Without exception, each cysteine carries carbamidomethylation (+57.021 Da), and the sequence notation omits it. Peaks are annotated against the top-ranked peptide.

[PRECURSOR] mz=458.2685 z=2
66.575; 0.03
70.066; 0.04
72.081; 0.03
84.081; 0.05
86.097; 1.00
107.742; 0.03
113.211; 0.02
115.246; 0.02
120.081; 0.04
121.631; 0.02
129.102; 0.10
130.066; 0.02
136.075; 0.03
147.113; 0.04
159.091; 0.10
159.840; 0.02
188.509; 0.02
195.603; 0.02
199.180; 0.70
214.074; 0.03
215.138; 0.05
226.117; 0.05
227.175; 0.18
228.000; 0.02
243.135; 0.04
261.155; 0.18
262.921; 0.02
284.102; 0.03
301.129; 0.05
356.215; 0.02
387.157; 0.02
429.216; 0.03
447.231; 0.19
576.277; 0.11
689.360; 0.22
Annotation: 86.10 -> Imm-L/I; 199.18 -> a(2); 689.36 -> y(5); 447.23 -> y(3); 261.16 -> y(2); 227.18 -> b(2); 576.28 -> y(4); 129.10 -> y(1)-H2O; 159.09 -> Imm-W; 84.08 -> Imm-K-NH3; 301.13 -> internal-WN; 215.14 -> internal-IE-CO; 243.14 -> internal-IE; 147.11 -> y(1); 429.22 -> internal-IEW; 356.22 -> internal-IIE
Possible identities:
1. LIIEWNK	0.95
PTMs: none; Monoisotopic mass: 914.5226 Da; Precursor mass error: -0.1 ppm; Matched intensity: 86%; Backbone bonds with an ion: 5 of 6; Source protein: Alpha-1,4 glucan phosphorylase (ASPBRDRAFT_671154, A0A1L9UPZ3); Taxon: Aspergillus brasiliensis

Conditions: Sampled organism(s): Aspergillus brasiliensis CBS 101740. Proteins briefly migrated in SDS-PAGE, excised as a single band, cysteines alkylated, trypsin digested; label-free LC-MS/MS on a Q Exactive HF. The sample: strain: CBS 101740; material: conidia; treatment: untreated control; dose: 0 J/cm2. Proteins were subjected to digestion with trypsin. Note that the instrument was Q Exactive HF.